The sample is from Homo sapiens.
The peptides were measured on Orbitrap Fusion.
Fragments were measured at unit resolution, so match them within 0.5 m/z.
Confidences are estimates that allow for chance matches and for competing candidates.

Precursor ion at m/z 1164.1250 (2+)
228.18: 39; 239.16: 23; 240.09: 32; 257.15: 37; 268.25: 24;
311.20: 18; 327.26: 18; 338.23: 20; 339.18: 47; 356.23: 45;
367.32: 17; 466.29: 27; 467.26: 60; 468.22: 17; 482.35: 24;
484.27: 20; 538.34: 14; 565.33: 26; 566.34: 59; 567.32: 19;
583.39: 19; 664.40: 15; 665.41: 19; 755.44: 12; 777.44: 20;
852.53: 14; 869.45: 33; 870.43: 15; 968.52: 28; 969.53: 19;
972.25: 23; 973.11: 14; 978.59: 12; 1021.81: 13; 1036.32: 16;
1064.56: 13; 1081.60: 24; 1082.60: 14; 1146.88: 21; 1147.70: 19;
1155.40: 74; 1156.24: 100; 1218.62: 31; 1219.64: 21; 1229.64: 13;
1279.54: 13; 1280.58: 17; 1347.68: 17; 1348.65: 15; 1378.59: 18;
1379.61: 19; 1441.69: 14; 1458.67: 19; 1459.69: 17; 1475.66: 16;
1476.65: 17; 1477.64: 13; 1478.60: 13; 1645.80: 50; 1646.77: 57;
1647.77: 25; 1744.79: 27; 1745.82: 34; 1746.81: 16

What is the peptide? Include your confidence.
QQVQVVGLQEHLVNSADDVIK[Label:13C(6)15N(2)] (confidence 99%)

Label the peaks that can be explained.
1155.40: parent-18^2
467.26: b4-17
566.34: b5-17
1646.77: y15 isotope
1645.80: y15
339.18: b3-17
356.23: b3
257.15: b2
869.45: y8
240.09: b2-17
1218.62: y11
968.52: y9
466.29: b4-18
565.33: b5-18
482.35: y4
1081.60: y10
268.25: y2
239.16: b2-18
1219.64: y11 isotope
338.23: b3-18
484.27: b4
665.41: b6-17
583.39: b5
567.32: b5-17 isotope
969.53: y9 isotope
1458.67: b13 or y13-17
367.32: y3
1347.68: y12
1476.65: y13 isotope
468.22: b4-17 isotope
1036.32: y19^2
1475.66: y13
870.43: y8 isotope
664.40: b6-18
1348.65: y12 isotope
1082.60: y10 isotope
852.53: b8
1441.69: b13-17
1064.56: y10-17
1229.64: b11-17
755.44: y7

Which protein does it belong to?
Kinesin-like protein KIF2C (KIF2C, Q99661), residues 427 to 447.

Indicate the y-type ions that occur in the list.
y2, y3, y4, y7, y8, y9, y10, y11, y12, y13, y15 and y19.

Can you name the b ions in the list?
b2, b3, b4, b5 and b8.